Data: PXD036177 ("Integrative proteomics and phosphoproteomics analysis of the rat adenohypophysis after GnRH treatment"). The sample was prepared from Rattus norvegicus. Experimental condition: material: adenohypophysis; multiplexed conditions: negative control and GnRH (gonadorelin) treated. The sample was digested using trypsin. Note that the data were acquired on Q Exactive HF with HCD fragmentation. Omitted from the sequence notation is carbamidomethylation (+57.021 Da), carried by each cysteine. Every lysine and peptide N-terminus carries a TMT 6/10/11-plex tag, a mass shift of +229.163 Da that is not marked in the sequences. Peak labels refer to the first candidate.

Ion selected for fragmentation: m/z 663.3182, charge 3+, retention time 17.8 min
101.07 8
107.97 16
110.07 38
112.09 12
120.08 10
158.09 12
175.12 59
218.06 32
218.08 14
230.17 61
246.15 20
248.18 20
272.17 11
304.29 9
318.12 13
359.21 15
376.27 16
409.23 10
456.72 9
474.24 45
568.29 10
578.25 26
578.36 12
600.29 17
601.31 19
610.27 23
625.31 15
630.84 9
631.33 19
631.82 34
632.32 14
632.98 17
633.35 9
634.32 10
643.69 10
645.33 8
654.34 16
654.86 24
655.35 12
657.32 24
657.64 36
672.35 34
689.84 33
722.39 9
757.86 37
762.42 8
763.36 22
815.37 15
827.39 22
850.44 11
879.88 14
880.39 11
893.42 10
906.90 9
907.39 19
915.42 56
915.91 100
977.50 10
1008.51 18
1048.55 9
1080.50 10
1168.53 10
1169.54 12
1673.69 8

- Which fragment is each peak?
  y1 at 175.12 | y4 at 610.27 | y8++ at 634.32 | y10++ at 757.86 | y11++ at 815.37 | b1 at 359.21 | b2 at 474.24 | b6++ at 568.29 | b7++ at 625.31 | b8++ at 689.84 | b9++ at 763.36 | b10++ at 827.39 | y1-NH3 at 158.09 | y2-NH3 at 318.12 | parent-H2O+++ at 657.32 | parent-NH3+++ at 657.64 | Imm-Q at 101.07 | Imm-R-NH3 at 112.09 | Imm-F at 120.08 | cleaved tag at 230.17

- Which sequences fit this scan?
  {"EDSCGKNEFQCR": "99%"}

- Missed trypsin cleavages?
  1, C-terminal to K6.